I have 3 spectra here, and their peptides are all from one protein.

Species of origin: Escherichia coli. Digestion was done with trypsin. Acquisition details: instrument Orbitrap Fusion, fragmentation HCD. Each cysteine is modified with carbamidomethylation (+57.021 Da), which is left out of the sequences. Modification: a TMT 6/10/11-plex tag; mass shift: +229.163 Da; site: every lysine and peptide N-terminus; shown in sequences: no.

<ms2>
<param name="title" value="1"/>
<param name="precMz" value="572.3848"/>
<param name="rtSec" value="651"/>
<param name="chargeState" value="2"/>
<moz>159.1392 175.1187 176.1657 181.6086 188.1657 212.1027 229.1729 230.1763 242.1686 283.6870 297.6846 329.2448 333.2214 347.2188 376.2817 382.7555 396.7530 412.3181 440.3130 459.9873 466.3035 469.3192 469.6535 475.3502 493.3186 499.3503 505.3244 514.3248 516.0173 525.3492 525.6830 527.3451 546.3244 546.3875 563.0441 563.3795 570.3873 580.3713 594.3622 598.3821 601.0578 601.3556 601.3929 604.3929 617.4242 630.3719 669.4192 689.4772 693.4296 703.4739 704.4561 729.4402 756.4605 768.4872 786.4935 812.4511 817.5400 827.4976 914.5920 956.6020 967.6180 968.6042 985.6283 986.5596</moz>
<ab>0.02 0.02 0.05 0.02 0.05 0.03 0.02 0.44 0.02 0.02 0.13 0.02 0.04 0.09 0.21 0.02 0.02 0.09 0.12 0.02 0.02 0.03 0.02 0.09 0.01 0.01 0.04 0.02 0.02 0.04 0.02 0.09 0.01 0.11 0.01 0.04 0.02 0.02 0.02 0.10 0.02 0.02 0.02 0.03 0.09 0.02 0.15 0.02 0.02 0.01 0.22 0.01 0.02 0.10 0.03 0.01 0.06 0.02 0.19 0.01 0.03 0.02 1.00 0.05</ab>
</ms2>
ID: PISAAVK
Probability correct: 0.99
Fragment annotation: 376.2817 y1 | 412.3181 a2 | 440.3130 b2 | 475.3502 y2 | 499.3503 a3 | 527.3451 b3 | 546.3875 y3 | 563.3795 precursor-H2O 2+ | 570.3873 a4 | 580.3713 b4-H2O | 598.3821 b4 | 617.4242 y4 | 669.4192 b5 | 704.4561 y5 | 768.4872 b6 | 817.5400 y6

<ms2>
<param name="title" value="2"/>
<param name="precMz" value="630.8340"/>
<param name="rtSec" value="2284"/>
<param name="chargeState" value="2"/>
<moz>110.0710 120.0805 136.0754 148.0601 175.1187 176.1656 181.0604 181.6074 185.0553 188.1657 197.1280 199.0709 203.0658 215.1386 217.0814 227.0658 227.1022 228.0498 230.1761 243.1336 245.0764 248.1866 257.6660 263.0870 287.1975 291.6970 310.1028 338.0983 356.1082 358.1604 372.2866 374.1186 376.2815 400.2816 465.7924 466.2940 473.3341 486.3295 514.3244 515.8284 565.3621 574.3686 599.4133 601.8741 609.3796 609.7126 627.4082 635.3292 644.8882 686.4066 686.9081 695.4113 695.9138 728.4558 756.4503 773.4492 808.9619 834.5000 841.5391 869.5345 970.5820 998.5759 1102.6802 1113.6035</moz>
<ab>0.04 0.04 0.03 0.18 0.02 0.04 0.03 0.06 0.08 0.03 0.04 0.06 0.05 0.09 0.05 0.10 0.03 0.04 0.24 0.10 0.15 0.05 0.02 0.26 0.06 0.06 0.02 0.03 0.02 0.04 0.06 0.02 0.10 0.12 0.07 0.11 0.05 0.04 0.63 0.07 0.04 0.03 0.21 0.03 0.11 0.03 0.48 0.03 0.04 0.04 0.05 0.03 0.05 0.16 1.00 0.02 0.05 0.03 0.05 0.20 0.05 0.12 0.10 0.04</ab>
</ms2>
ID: GINIELEDE
Probability correct: 0.99
Fragment annotation: 148.0601 y1 | 215.1386 internal-IE-CO | 243.1336 internal-IE | 245.0764 y2-H2O | 263.0870 y2 | 287.1975 b1 | 358.1604 internal-LED | 372.2866 a2 | 374.1186 y3-H2O | 400.2816 b2 | 486.3295 a3 | 514.3244 b3 | 599.4133 a4 | 627.4082 b4 | 728.4558 a5 | 756.4503 b5 | 841.5391 a6 | 869.5345 b6 | 970.5820 a7 | 998.5759 b7 | 1113.6035 b8

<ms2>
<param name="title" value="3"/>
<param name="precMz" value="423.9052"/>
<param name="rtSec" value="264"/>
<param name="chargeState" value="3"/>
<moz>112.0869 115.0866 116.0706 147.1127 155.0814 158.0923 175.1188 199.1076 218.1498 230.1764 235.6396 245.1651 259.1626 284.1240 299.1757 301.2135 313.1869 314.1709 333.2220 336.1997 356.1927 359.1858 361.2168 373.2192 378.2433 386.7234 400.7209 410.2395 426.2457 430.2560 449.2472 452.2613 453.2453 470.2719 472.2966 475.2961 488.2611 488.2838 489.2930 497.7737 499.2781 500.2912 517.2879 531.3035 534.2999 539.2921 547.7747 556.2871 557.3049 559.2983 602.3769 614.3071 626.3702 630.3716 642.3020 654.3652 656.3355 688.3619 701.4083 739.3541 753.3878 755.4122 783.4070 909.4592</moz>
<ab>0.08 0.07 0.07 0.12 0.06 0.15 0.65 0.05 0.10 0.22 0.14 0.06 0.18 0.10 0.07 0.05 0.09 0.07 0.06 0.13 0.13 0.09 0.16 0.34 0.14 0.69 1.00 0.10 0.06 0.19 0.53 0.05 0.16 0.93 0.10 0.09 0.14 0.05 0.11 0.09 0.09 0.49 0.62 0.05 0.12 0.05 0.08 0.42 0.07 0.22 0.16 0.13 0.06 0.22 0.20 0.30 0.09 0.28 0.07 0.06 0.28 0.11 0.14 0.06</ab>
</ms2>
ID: MRPGEPPTR
Probability correct: 0.99
Fragment annotation: 112.0869 imm R-NH3 | 155.0814 internal-PG | 158.0923 y1-NH3 | 175.1188 y1 | 199.1076 internal-PT | 235.6396 y4 2+ | 259.1626 b2 2+ | 284.1240 internal-PGE | 299.1757 b3-NH3 2+ | 333.2220 a1 | 336.1997 b4 2+ | 356.1927 y3-NH3 | 361.2168 b1 | 373.2192 y3 | 400.7209 b5 2+ | 449.2472 b6 2+ | 452.2613 y4-H2O | 453.2453 y4-NH3 | 470.2719 y4 | 497.7737 b7 2+ | 500.2912 b2-NH3 | 539.2921 b8-H2O 2+ | 654.3652 b4-NH3 | 656.3355 y6 | 753.3878 y7 | 783.4070 b5-NH3

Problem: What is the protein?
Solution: DNA-directed RNA polymerase subunit beta (rpoB, P0A8V4).

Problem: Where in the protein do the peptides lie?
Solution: MRPGEPPTR (370-378), PISAAVK (497-503), GINIELEDE (1334-1342).

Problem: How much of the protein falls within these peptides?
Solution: 2%, that is 25 of 1342 residues.